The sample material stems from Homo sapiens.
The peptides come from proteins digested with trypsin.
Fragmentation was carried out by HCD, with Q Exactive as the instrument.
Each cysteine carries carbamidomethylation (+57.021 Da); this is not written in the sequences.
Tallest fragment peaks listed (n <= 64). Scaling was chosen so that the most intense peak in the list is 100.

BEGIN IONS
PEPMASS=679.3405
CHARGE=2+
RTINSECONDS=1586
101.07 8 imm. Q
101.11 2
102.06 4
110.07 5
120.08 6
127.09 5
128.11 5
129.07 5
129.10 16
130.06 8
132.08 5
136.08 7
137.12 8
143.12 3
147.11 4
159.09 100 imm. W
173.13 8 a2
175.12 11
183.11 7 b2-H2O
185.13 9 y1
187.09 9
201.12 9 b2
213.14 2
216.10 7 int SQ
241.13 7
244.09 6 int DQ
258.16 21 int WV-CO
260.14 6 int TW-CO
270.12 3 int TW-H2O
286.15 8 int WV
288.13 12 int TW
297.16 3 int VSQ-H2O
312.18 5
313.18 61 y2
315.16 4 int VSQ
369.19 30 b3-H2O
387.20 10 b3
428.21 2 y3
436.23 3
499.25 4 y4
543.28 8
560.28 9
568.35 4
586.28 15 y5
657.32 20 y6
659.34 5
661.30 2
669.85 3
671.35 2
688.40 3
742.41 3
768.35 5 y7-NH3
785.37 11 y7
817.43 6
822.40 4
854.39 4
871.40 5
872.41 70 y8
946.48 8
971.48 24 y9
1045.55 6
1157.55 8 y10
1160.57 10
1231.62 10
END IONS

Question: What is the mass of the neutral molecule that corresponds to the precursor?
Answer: Multiplying (m/z − 1.00728) by 2 gives a neutral mass of 1356.666 Da.

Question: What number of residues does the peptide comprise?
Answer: The peptide has 12 residues.

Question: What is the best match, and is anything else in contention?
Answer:
1. VTWVSQASADQR[Label:13C(6)15N(4)] 0.99